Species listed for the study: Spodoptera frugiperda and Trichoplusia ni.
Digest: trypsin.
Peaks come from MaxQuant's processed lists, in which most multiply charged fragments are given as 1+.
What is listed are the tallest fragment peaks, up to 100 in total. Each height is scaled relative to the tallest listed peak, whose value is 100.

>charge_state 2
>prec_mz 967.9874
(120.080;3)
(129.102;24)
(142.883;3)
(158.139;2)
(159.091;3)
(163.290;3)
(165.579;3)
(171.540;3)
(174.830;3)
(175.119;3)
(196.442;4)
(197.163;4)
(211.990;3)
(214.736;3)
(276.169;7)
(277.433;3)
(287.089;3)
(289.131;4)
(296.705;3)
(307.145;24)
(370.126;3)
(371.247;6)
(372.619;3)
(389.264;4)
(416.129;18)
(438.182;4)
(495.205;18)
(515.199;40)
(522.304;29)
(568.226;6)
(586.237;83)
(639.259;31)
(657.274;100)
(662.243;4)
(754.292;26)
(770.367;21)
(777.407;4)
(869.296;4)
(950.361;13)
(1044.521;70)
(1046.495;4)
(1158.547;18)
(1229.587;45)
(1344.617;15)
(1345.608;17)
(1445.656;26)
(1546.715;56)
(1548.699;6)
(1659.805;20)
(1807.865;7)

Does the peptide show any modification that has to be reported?
No.

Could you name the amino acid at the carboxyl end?
Arginine [R].

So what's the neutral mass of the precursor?
1933.960 Da, found by subtracting 1.00728 from the m/z and multiplying the difference by 2.

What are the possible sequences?
KFITTDANPFYDSFIR
Probability correct: 99%
Other possibilities: none in contention

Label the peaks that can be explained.
175.119 y1+, 522.304 y4+, 1044.521 y8+, 1158.547 y9+, 1229.587 y10+, 1344.617 y11+, 1445.656 y12+, 1546.715 y13+, 1659.805 y14+, 276.169 b2+, 777.407 b7+, 371.247 b3-H2O+, 120.080 imm(F)